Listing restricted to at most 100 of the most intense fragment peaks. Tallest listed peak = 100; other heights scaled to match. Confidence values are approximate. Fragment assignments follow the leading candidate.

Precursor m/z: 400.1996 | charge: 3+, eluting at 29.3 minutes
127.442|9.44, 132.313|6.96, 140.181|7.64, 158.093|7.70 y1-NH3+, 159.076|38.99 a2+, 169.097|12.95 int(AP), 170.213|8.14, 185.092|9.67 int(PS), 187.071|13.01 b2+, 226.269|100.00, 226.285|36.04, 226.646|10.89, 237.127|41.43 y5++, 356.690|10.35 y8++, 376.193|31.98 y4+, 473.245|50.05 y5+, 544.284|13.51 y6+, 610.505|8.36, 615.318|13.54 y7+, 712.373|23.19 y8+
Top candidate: DASAAAPAAPSGGR (very likely, 90%)
Chemical formula: C48H79N17O19 | Mass error: +2.6 ppm | Intensity explained: 59% | Backbone bonds with an ion: 6 of 13 | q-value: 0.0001 | Order not shown by the fragments: D1-A2, S3-A6, S11-R14

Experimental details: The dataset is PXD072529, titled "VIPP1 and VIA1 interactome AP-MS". Species in the dataset: Synechocystis sp. PCC 6803 and Chlamydomonas reinhardtii. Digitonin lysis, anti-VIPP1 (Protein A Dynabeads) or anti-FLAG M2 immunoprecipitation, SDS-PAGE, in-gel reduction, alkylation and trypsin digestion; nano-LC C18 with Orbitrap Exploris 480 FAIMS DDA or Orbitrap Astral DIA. Proteins were digested with trypsin. Fragmentation technique: HCD.